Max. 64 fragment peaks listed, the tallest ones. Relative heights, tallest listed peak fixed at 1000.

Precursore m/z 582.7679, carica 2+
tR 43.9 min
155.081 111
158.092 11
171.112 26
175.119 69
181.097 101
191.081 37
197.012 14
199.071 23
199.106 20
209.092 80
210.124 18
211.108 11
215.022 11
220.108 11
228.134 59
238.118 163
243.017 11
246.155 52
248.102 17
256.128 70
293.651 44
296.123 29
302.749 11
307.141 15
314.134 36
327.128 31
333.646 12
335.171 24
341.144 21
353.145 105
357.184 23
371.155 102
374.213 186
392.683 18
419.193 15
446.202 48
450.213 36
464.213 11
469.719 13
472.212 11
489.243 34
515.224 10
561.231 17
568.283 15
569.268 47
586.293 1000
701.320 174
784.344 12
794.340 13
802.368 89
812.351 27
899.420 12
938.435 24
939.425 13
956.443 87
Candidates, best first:
#1 (-17.03)-QPGPTDPDQAR: very high
Modified residues: cyclisation to pyroglutamate on the N-terminus
Explained intensity: 86%
Bonds covered: 9 of 10
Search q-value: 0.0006
Protein match: adenylate kinase (CHLRE_12g519950v5, A0A2K3D425)
Residues: 1051-1061
Organism: Chlamydomonas reinhardtii
Neutral mass: 1163.521 Da
Ions assigned:
155.081 111 internal PG
158.092 11 y1-NH3
171.112 26 internal PT-CO
175.119 69 y1
181.097 101 a2
191.081 37 b2-H2O
197.012 14 ?
199.071 23 ?
199.106 20 internal PT
209.092 80 b2
210.124 18 ?
211.108 11 ?
215.022 11 ?
220.108 11 ?
228.134 59 ?
238.118 163 a3
243.017 11 ?
246.155 52 y2
248.102 17 b3-H2O
256.128 70 internal GPT
293.651 44 y5++
296.123 29 internal PTD-H2O
302.749 11 ?
307.141 15 ?
314.134 36 internal PTD
327.128 31 ?
333.646 12 ?
335.171 24 ?
341.144 21 internal PDQ
353.145 105 ?
357.184 23 y3-NH3
371.155 102 internal GPTD
374.213 186 y3
392.683 18 y7-H2O++
419.193 15 ?
446.202 48 b5-H2O
450.213 36 y8++
464.213 11 b5
469.719 13 y9-H2O++
472.212 11 y4-NH3
489.243 34 y4
515.224 10 ?
561.231 17 b6-H2O
568.283 15 y5-H2O
569.268 47 y5-NH3
586.293 1000 y5
701.320 174 y6
784.344 12 ?
794.340 13 ?
802.368 89 y7
812.351 27 ?
899.420 12 y8
938.435 24 y9-H2O
939.425 13 ?
956.443 87 y9

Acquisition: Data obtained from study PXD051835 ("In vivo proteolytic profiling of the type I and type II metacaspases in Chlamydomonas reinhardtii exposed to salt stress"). The sample comes from Chlamydomonas reinhardtii. Sample conditions: material: cells; extract: N-terminal peptides enriched by strong cation exchange; mix: wild type (light label) and metacaspase mutant (heavy label). The proteins had been digested by trypsin. Instrument: Q Exactive HF; fragmentation: HCD.